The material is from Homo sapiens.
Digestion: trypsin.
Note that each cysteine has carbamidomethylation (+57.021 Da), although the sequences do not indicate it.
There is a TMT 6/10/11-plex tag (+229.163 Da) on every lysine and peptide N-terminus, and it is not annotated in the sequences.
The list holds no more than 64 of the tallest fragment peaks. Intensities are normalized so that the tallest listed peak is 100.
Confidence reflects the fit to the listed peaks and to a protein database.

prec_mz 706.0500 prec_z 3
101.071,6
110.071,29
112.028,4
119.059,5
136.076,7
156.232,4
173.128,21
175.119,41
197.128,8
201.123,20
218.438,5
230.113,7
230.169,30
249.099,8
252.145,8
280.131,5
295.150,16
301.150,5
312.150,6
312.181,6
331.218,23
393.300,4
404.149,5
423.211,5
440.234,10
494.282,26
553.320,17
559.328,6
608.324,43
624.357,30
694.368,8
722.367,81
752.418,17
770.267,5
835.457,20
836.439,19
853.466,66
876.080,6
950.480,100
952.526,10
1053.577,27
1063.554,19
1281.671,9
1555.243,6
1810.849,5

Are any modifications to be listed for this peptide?
Modifications to report: none.

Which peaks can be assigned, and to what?
175.119 is y1, 312.181 is y2, 440.234 is y3, 553.320 is y4, 624.357 is y5, 752.418 is y6, 853.466 is y7, 952.526 is y8, 1053.577 is y9, 1281.671 is y11, 331.218 is b1, 494.282 is b2, 608.324 is b3, 722.367 is b4, 835.457 is b5, 950.480 is b6, 1063.554 is b7, 295.150 is y2-NH3, 423.211 is y3-NH3, 836.439 is y7-NH3, 694.368 is a4, 173.128 is int TV-CO, 201.123 is int TV, 230.113 is int TQ, 301.150 is int TQA, 101.071 is immonium Q, 110.071 is immonium H, 136.076 is immonium Y, 230.169 is tag ion

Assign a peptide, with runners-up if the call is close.
TYNNLDITVTQALQHR
How sure: 99%
Could also be: none

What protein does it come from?
5'-AMP-activated protein kinase subunit gamma-2 (PRKAG2, Q9UGJ0), residues 486 to 501.

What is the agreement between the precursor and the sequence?
m/z (calc) = 706.0498; error = +0.3 ppm.

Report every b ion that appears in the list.
b1, b2, b3, b4, b5, b6 and b7.